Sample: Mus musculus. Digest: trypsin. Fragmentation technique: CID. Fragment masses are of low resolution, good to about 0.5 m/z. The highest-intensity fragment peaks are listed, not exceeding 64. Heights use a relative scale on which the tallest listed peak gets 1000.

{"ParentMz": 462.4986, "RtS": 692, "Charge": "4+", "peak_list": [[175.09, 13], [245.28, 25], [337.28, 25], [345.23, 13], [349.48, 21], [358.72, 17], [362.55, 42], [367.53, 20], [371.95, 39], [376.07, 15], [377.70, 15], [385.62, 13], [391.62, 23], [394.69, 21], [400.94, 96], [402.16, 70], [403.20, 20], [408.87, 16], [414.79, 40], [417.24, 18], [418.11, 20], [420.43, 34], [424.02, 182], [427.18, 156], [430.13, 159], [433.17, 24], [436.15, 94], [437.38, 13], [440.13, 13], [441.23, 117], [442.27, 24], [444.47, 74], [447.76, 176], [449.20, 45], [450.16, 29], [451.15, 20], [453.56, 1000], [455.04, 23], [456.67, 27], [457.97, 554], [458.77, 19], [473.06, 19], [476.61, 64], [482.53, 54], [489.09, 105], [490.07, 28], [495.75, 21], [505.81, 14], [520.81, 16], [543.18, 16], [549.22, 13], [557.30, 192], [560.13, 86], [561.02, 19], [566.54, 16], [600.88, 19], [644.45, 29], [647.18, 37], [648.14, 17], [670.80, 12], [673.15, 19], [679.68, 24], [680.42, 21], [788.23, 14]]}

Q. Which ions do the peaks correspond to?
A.
489.09: y5
560.13: y6
647.18: y7
436.15: y9++
557.30: b7++
400.94: b8+++
430.13: b9+++
679.68: b10++
453.56: b10+++
427.18: y9-H2O++
457.97: precursor-H2O++++
490.07: y5 M+1
561.02: y6 M+1
648.14: y7 M+1

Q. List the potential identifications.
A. [TMT6plex]-YTRPQTHSSASGGIR (almost certain, 99%)